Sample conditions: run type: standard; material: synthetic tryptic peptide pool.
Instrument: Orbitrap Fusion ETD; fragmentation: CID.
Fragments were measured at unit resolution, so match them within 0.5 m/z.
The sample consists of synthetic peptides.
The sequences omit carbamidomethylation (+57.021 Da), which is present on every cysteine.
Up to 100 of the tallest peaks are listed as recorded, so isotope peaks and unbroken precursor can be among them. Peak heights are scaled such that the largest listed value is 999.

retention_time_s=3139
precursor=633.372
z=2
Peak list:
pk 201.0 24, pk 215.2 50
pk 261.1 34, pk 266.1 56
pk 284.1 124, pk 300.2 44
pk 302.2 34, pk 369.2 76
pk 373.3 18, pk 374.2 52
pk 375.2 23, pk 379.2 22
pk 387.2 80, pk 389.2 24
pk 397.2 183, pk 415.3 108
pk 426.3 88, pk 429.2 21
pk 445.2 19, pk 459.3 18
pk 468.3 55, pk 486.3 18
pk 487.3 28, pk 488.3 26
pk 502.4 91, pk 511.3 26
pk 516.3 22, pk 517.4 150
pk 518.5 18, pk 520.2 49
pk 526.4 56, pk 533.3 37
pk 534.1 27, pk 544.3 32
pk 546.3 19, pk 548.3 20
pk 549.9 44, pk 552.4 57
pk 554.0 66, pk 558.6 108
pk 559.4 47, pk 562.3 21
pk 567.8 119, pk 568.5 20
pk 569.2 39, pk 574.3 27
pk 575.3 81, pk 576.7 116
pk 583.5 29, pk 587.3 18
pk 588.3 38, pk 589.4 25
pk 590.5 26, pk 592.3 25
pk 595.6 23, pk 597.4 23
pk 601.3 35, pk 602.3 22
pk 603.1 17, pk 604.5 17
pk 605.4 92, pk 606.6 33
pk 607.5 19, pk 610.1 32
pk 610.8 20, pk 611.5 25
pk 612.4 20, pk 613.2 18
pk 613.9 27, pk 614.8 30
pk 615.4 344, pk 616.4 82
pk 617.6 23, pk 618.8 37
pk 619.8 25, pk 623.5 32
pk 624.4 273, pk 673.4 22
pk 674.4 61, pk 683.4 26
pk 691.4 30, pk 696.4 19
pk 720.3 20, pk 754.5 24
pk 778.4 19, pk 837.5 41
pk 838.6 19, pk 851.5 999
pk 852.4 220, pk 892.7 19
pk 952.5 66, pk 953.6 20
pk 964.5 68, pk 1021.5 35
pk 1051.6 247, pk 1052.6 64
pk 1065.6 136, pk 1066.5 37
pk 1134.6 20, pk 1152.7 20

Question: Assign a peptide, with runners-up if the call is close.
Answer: ITSLPAMHLGLL
Match confidence: probable, 90%
Lower-ranked matches: none in contention

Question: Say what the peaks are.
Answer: 552.4: y5, 683.4: y6 +M, 754.5: y7 +A, 851.5: y8 +P, 1051.6: y10 +SL, 576.7: y11^2+ +T, 215.2: b2 +IT, 583.5: b6, 1021.5: b10, 517.4: y10-H2O^2+, 284.1: b3-H2O, 397.2: b4-H2O, 696.4: b7-H2O, 387.2: a4, 415.3: b4 or y4, 426.3: y8^2+ or b8^2+, 567.8: b11^2+ or y11-H2O^2+, 624.4: prec-H2O^2+, 852.4: y8 M+1, 1052.6: y10 M+1

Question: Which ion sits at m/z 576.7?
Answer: m/z 576.7 = y11^2+; the last 11 residues (TSLPAMHLGLL), charge 2+.

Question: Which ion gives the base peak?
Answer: m/z 851.5 is assigned as y8, that is, the last 8 residues (PAMHLGLL), charge 1+.

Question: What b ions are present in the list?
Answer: b2, b6 and b10.